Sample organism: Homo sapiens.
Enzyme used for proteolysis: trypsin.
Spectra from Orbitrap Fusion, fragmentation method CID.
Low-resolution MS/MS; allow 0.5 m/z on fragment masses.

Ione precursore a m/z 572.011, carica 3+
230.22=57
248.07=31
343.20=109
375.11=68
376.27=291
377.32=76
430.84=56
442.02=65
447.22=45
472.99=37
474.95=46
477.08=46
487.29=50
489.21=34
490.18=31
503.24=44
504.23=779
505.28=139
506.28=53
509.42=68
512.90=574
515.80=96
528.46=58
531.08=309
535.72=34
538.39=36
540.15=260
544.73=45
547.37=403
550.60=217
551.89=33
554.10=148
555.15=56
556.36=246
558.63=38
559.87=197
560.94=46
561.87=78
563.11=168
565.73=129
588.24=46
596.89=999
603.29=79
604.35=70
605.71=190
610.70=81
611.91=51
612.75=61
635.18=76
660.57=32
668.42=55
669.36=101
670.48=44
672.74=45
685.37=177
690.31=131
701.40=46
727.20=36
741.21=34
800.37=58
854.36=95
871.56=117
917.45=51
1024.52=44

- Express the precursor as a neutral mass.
  1713.011 Da, which is the difference m/z − 1.00728 multiplied by 3.

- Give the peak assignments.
  596.89: b9-H2O++
504.23: y2+
512.90: b7++
547.37: b8-H2O++
376.27: y1+
556.36: b8++
605.71: b9++
685.37: y10++
505.28: y2+ 13C
690.31: y4+
515.80: y7++
854.36: b6+
603.29: y3+
377.32: y1+ 13C
430.84: y5++
1024.52: b7+
741.21: b5+

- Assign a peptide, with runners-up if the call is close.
  [TMT6plex]-DPELGLK[Acetyl]SVQK[TMT6plex]
How sure: 99%

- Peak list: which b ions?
  b5, b6, b7, b8 and b9.

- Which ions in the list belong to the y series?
  y1, y2, y3, y4, y5, y7 and y10.

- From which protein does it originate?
  Elongation factor Tu, mitochondrial (TUFM, P49411), residues 231 to 241.